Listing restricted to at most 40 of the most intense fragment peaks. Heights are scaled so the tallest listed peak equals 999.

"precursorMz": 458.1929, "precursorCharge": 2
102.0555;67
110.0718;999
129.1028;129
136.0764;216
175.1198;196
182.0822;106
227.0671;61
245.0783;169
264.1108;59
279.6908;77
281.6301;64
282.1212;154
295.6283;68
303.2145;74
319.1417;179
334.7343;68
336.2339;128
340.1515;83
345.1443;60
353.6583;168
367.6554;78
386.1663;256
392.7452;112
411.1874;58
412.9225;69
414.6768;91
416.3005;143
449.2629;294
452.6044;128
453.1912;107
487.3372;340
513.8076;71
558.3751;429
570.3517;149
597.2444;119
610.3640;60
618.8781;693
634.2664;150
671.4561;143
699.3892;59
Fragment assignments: 110.07 (H immonium), 386.17 (y5++), 136.08 (Y immonium), 319.14 (y2+), 282.12 (b3+), 634.27 (y4+), 597.24 (b5+), 453.19 (internal HWE), 182.08 (y1+), 414.68 (y6++), 367.66 (b6++), 102.06 (E immonium), 264.11 (b3-H2O+)
Rank 1: SGHWEHY (almost certain)
Mods: none; Chemical formula: C42H50N12O12; Calculated monoisotopic mass: 914.3671 Da; Bonds covered: 5 of 6; Neutral mass: 914.371 Da

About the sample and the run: This one is from Desulfofundulus sp. TPOSR. Recorded for this sample: strain: TPOSR (DSM 110707); genome: GCF_011393055.1; material: cells; time: mid-exponential phase. Protease used: trypsin. Peptides were fragmented with HCD and the spectra were recorded on Orbitrap Exploris 480.